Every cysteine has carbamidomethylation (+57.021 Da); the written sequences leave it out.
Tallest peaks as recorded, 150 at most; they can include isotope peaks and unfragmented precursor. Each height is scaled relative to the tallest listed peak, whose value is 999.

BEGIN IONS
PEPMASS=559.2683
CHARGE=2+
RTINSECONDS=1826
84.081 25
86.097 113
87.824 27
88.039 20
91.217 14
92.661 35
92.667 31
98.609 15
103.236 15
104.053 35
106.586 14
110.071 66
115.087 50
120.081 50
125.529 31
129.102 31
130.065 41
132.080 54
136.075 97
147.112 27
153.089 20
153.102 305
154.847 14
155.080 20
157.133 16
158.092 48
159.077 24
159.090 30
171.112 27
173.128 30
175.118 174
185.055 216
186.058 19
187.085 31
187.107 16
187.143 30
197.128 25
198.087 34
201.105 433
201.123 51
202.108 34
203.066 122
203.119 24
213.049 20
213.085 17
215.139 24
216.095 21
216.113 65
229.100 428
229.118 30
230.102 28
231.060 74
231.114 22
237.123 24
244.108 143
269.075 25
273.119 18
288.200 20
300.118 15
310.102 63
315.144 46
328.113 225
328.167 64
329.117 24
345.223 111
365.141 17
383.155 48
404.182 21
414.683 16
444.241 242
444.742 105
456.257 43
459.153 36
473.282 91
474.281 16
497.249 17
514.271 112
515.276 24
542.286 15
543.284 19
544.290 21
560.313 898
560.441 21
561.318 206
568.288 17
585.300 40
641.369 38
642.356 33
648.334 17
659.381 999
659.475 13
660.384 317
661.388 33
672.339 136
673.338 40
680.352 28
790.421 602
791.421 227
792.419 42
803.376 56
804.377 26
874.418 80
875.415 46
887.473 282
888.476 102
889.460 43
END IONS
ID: DDPMVSQGLR, almost certain, 99%
Modified residues: none; Precursor error: -1.2 ppm; Cleavages seen: 7 of 9; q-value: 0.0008; From protein: Alpha-2-macroglobulin-like protein 1 (A2ML1, A8K2U0); Position in protein: 1113-1122; Taxon: Homo sapiens; Order not fixed by the main ion series: V5-S6
Annotated peaks: 175.118 y1+; 288.200 y2+; 345.223 y3+; 473.282 y4+; 659.381 y6+; 790.421 y7+; 887.473 y8+; 444.241 y8++; 231.060 b2+; 328.113 b3+; 459.153 b4+; 158.092 y1-NH3+; 456.257 y4-NH3+; 543.284 y5-NH3+; 641.369 y6-H2O+; 642.356 y6-NH3+; 213.049 b2-H2O+; 310.102 b3-H2O+; 88.039 a1+; 203.066 a2+; 300.118 a3+; 171.112 internal-GL; 187.107 internal-VS; 201.105 internal-PM-CO; 203.119 internal-MV-CO; 213.085 internal-DP; 229.100 internal-PM; 231.114 internal-MV; 273.119 internal-SQG; 328.167 internal-PMV; 86.097 imm L/I; 104.053 imm M; 202.108 internal-PM-CO isotope; 230.102 internal-PM isotope; 329.117 b3+ isotope; 444.742 y8++ isotope; 660.384 y6+ isotope; 661.388 y6+ 2nd isotope; 791.421 y7+ isotope; 792.419 y7+ 2nd isotope; 888.476 y8+ isotope

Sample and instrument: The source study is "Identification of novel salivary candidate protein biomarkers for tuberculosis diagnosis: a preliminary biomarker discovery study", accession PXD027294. Sample organism: Homo sapiens. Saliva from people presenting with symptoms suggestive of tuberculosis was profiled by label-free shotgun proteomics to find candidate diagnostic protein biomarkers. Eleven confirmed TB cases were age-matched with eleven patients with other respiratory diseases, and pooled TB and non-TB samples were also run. Sample conditions: material: saliva. Enzyme: trypsin. The measurements used Q Exactive as the mass spectrometer and HCD for fragmentation.